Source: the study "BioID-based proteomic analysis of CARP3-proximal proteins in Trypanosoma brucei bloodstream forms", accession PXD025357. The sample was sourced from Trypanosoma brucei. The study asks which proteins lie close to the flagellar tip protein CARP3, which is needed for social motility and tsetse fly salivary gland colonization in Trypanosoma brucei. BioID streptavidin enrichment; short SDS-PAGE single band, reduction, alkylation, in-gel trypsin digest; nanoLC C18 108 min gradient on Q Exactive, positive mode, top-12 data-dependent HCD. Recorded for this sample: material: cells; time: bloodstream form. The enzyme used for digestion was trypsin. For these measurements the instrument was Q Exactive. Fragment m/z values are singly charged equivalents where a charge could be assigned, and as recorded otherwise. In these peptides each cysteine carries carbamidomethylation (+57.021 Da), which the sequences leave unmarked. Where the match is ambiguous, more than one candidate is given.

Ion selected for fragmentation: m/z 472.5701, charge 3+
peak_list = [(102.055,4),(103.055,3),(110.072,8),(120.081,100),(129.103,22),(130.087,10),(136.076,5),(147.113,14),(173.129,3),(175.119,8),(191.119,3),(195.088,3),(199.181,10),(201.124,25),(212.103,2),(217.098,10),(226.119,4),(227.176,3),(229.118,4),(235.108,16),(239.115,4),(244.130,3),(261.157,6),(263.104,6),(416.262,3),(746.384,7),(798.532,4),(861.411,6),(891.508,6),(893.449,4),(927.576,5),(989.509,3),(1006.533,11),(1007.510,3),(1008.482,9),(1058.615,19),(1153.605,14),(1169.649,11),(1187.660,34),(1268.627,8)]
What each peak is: y_1 +K at 147.11; y_2 +N at 261.16; y_7 at 891.51; y_8 +N[+0.9840] at 1006.53; y_9 +F at 1153.61; y_10 +D at 1268.63; b_2 +FD at 263.10; b_8 at 1008.48; y_1-H2O at 129.10; y_1-NH3 at 130.09; y_2-NH3 at 244.13; y_8-NH3 at 989.51; a_2 at 235.11; immonium F at 120.08
Best candidate: FDFN[+0.9840]DRVLFNK, probability 98%
Formula: C66H94N16O19
Error: +0.3 ppm
Intensity explained: 54%
Cleavages seen: 7 of 10
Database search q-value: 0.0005
Precursor neutral mass: 1414.688 Da